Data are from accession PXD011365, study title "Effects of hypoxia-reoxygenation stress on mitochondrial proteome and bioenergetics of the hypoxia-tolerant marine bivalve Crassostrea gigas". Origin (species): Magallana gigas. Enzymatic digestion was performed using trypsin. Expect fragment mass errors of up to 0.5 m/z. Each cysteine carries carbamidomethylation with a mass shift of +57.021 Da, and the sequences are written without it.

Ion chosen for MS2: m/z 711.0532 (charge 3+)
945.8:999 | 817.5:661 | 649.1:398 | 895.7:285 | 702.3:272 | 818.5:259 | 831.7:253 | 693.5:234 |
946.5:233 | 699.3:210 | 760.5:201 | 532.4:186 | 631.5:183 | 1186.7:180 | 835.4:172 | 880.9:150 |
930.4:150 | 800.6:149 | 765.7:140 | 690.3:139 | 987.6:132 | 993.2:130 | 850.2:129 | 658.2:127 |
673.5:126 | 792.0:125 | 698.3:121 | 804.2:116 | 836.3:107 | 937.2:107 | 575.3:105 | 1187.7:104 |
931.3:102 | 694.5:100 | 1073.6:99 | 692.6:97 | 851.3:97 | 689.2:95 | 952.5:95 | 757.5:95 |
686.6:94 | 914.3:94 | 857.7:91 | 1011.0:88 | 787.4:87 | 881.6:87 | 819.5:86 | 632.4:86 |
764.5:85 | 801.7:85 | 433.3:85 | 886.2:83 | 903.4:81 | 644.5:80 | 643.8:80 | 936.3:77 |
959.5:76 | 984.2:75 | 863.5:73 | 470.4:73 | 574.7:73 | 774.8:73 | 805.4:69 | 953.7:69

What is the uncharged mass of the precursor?
2130.138 Da, i.e. (m/z − 1.00728) × 3.

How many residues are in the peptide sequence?
It contains 20 residues.

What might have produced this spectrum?
IKPPFDIGFEGLGEVVQASK - confident

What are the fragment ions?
{"y4": 433.3, "y5": 532.4, "y6": 631.5, "b12-H2O(2+)": 649.1, "b12(2+)": 658.2, "b13(2+)": 686.6, "y7": 760.5, "y15(2+)": 774.8, "b15(2+)": 800.6, "y8": 817.5, "y8 iso1": 818.5, "b16(2+)": 850.2, "b17(2+)": 914.3, "y18(2+)": 945.8, "b19-H2O(2+)": 984.2, "y10": 987.6, "b19(2+)": 993.2}

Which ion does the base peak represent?
m/z 945.8 represents y18(2+), namely the last 18 residues (PPFDIGFEGLGEVVQASK), charge 2+.

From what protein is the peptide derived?
Zinc-binding alcohol dehydrogenase domain-containing protein 2 (CGI_10001322, K1PME8), residues 328 to 347 (not unique: other genes encoding it, 1).

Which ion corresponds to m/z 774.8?
It is y15(2+) at m/z 774.8: the last 15 residues (DIGFEGLGEVVQASK), charge 2+.